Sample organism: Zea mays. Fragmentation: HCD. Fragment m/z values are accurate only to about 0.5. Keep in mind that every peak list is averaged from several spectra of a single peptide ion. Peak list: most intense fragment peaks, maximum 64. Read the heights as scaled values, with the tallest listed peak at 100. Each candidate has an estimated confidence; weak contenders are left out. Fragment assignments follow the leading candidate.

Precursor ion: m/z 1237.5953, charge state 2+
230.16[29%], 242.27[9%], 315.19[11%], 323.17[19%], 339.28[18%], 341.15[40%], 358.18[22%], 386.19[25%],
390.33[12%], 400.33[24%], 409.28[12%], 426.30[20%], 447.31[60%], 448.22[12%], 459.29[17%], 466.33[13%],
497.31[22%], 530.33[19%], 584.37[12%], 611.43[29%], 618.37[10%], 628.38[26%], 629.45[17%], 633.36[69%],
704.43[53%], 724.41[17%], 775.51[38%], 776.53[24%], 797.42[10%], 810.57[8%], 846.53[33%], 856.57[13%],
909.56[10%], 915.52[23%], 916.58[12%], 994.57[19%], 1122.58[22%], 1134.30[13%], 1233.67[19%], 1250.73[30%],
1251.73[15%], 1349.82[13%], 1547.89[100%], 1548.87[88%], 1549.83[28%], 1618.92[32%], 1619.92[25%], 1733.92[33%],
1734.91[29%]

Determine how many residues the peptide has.
It contains 24 residues.

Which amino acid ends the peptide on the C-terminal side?
K, lysine.

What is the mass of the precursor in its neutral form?
The neutral mass is 2473.176 Da, from (m/z − 1.00728) × 2.

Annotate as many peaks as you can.
y4 = 390.33, y5 = 447.31, y6 = 633.36, y7 = 704.43, y8 = 775.51, y9 = 846.53, y11 = 1122.58, y12 = 1250.73, y13 = 1349.82, y15 = 1547.89, y16 = 1618.92, y17 = 1733.92, b2 = 230.16, b4 = 386.19, b6 = 628.38, b8 = 856.57, y3-H2O = 315.19, y12-NH3 = 1233.67, b5-H2O = 497.31, b6-NH3 = 611.43, b7-NH3 = 724.41, b9-H2O = 909.56, a4 = 358.18, y5 isotope = 448.22, y8 isotope = 776.53, y12 isotope = 1251.73, y15 isotope = 1548.87, y16 isotope = 1619.92, y17 isotope = 1734.91

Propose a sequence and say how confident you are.
#1 DNGVELLDAPTVQEFAAAWGGDAK, 99%

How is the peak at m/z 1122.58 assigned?
At m/z 1122.58 the ion is y11, which denotes the last 11 residues (EFAAAWGGDAK), charge 1+.